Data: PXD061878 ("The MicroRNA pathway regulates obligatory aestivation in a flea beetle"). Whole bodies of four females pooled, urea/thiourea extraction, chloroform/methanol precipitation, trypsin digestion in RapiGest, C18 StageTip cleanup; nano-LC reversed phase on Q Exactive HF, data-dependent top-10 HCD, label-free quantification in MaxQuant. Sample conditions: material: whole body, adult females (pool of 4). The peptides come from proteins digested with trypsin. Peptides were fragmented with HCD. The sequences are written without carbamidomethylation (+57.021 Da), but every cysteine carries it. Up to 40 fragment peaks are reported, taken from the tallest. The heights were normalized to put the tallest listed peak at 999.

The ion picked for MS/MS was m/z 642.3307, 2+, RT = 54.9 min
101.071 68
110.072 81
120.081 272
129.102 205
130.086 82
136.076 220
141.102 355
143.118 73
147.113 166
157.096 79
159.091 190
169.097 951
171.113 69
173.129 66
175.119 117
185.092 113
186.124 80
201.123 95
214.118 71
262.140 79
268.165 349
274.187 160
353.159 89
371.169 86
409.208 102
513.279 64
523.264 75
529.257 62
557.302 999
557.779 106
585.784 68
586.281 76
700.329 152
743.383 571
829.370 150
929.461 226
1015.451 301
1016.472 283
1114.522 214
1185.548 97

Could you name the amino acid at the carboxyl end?
Arginine, symbol R.

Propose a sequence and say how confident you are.
LGPSWWPGEVR (99%)

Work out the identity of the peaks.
{"a2": 143.118, "W immonium": 159.091, "b2": 171.113, "y1": 175.119, "b3": 268.165, "y2": 274.187, "internal-PSW-H2O": 353.159, "internal-PSW": 371.169, "b5-H2O": 523.264, "y5": 557.302, "y10²⁺": 585.784, "y10²⁺ 13C": 586.281, "y6": 743.383, "y7": 929.461}

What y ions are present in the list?
y1, y2, y5, y6, y7 and y10.

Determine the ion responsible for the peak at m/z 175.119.
That peak, m/z 175.119, is y1: the last residue (R), charge 1+.